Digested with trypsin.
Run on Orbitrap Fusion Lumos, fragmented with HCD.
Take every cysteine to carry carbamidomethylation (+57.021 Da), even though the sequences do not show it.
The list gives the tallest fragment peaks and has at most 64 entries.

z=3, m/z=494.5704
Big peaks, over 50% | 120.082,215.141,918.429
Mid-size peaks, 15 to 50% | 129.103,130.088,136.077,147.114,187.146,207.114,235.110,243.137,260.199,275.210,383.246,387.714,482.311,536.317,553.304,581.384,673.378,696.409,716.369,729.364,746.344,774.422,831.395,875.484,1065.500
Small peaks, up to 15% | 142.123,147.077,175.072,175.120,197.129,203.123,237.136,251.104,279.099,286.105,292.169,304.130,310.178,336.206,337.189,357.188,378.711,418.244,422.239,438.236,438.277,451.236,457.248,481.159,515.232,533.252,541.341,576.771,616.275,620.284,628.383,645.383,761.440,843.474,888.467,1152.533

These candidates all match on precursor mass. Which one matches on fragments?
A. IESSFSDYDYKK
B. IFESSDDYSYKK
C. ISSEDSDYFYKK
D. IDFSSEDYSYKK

A - IESSFSDYDYKK.

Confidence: very high
Fragment ions: 120.082 [immonium F], 129.103 [y1-H2O], 130.088 [y1-NH3], 136.077 [immonium Y], 147.077 [int. SS-CO], 147.114 [y1], 175.072 [int. SS], 207.114 [int. SF-CO], 215.141 [a2], 235.110 [int. SF], 243.137 [b2], 251.104 [int. DY-CO], 275.210 [y2], 279.099 [int. DY], 292.169 [int. YK], 438.277 [y3], 481.159 [int. SDYD], 533.252 [y8 2+], 553.304 [y4], 576.771 [y9 2+], 620.284 [y10 2+], 716.369 [y5], 831.395 [y6], 918.429 [y7], 1065.500 [y8], 1152.533 [y9]